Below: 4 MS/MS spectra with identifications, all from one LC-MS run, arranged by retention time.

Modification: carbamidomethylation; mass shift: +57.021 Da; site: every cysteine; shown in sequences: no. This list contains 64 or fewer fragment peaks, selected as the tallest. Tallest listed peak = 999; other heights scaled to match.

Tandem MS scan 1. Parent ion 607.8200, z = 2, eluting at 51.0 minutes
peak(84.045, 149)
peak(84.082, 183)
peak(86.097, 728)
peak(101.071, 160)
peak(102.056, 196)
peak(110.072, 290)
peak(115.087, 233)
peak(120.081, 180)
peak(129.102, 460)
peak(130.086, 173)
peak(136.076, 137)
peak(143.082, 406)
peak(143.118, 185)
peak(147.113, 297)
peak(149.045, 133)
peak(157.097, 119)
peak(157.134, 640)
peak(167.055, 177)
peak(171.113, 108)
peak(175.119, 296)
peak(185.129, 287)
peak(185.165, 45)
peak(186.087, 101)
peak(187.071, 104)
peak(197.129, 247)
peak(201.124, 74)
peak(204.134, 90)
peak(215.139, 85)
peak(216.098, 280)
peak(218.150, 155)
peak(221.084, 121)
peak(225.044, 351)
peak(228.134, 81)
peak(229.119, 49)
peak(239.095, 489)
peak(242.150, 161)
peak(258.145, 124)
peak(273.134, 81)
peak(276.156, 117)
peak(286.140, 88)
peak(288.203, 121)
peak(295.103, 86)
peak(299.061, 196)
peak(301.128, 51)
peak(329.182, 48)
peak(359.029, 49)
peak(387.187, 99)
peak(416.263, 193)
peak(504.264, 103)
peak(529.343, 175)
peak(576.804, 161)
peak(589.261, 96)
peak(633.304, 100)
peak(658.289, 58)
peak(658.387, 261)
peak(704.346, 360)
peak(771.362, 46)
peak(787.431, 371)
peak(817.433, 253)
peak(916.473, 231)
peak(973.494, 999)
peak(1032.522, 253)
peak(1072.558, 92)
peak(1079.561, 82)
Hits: {"AAVGQ[+0.9840]EEIQLR": "high, 99%"}
Formula: C51H87N15O19 | Source protein: Spectrin alpha chain, erythrocytic 1 (SPTA1, P02549) | Location: 1783-1793 | Species: Homo sapiens
Peaks accounted for:
84.05 immonium E-H2O
86.10 immonium L/I
101.07 immonium Q
102.06 immonium E
115.09 a2+
143.08 b2+
175.12 y1+
228.13 int(AVG)
242.15 b3+
286.14 int(VGQ[+0.9840])
288.20 y2+
416.26 y3+
529.34 y4+
658.39 y5+
787.43 y6+
916.47 y7+
973.49 y8+
1072.56 y9+

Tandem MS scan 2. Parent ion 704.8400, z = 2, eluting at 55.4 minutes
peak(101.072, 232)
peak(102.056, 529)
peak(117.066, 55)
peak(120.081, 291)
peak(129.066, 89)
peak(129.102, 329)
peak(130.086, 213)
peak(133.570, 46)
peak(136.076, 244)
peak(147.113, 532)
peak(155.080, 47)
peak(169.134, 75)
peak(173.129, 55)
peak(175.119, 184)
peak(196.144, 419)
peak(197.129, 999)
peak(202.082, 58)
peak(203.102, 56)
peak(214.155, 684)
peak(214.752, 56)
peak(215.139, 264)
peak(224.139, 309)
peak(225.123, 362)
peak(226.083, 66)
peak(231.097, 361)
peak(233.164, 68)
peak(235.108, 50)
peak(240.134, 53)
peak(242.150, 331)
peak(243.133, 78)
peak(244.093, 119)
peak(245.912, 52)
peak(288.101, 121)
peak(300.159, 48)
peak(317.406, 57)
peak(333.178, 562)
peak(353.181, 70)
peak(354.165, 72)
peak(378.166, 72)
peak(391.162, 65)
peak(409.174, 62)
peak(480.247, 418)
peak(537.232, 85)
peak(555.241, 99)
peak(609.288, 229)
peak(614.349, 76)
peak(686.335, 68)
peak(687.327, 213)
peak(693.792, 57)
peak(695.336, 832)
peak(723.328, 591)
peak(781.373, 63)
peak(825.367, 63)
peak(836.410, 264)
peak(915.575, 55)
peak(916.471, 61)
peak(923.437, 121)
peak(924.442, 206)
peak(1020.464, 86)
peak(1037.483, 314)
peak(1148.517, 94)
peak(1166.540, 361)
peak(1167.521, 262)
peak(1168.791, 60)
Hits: {"QLENSLNEFGEK with an M+1 precursor": "fairly high, 90%"}
Formula: C60H94N16O23 | Source protein: Threonine--tRNA ligase 1, cytoplasmic (TARS1, P26639) | Location: 518-529 | Species: Homo sapiens
Peaks accounted for:
101.07 a1+
102.06 immonium E
120.08 immonium F
129.10 y1-H2O+
130.09 y1-NH3+
147.11 y1+
202.08 int(NS)
214.16 a2+
215.14 int(LE-CO)
224.14 b2-H2O+
225.12 b2-NH3+
226.08 int(EN-H2O)
242.15 b2+
243.13 int(LE)
244.09 int(EN)
333.18 y3+
353.18 b3-H2O+
354.17 b3-NH3+
391.16 int(NEF)
480.25 y4+
555.24 b5-NH3+
609.29 y5+
695.34 precursor-H2O++
723.33 y6+
781.37 b7-H2O+
836.41 y7+
923.44 y8+
924.44 y8+ 13C
1020.46 y9-NH3+
1037.48 y9+
1148.52 y10-H2O+
1166.54 y10+

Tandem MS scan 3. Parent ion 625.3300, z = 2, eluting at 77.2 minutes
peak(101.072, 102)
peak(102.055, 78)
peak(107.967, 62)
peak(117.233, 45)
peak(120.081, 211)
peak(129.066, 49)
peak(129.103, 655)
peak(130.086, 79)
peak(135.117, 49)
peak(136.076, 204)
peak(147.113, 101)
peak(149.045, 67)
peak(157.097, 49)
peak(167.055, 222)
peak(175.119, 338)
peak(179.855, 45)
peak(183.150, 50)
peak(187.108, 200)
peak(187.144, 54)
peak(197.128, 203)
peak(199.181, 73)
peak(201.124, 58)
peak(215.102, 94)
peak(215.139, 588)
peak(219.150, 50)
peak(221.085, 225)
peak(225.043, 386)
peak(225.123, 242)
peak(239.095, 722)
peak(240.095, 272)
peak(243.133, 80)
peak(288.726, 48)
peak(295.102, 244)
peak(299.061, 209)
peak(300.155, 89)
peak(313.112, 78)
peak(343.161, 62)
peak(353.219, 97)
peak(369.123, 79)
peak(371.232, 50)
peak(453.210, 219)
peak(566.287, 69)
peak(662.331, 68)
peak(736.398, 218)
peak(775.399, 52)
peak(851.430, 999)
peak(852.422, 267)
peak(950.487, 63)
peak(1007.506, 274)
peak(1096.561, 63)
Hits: {"ELGVN[+0.9840]GLIYDR": "fairly high, 90%"}
Formula: C55H88N14O19 | Source protein: Glycerophosphocholine phosphodiesterase GPCPD1 (GPCPD1, Q9NPB8) | Location: 600-610 | Species: Homo sapiens
Peaks accounted for:
102.06 a1+
136.08 immonium Y
175.12 y1+
215.14 a2+
225.12 b2-H2O+
243.13 b2+
300.16 b3+
453.21 y3+
566.29 y4+
736.40 y6+
851.43 y7+
950.49 y8+
1007.51 y9+

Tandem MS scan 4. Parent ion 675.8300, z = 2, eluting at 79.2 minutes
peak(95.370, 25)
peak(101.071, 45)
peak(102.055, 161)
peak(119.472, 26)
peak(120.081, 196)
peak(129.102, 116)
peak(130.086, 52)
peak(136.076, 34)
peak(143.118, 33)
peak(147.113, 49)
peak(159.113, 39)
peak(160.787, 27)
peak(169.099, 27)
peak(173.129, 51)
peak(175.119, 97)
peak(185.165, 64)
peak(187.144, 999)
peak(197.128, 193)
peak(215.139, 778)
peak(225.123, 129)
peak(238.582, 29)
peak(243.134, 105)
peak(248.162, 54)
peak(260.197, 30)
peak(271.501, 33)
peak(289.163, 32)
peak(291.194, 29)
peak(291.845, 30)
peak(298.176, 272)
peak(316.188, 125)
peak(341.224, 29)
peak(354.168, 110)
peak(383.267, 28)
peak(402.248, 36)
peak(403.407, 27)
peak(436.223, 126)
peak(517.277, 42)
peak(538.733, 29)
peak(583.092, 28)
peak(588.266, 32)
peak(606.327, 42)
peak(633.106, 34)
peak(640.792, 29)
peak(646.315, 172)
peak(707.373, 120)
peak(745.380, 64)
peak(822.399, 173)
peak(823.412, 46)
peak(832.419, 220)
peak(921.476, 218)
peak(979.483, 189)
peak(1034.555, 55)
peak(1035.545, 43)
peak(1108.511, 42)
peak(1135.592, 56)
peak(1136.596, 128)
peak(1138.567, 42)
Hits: {"ELQ[+0.9840]FSVEDINR": "high, 99%"}
Formula: C58H91N15O22 | Source protein: Ankyrin-1 (ANK1, P16157) | Location: 1424-1434 | Species: Homo sapiens
Peaks accounted for:
102.06 a1+
120.08 immonium F
175.12 y1+
215.14 a2+
225.12 b2-H2O+
243.13 b2+
289.16 y2+
354.17 b3-H2O+
402.25 y3+
517.28 y4+
588.27 b5-H2O+
646.32 y5+
745.38 y6+
832.42 y7+
979.48 y8+
1108.51 y9+

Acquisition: The sample under study is from Homo sapiens. Erythroid cells differentiated in culture from cord blood; proteins digested, peptides separated into 4 SCX fractions, label-free LC-MS/MS on Q Exactive. Recorded for this sample: material: erythroid cells differentiated from umbilical cord blood; fraction: SCX fraction 3; method: label-free, Q Exactive. Proteins were proteolysed with trypsin. Peptides were fragmented with HCD.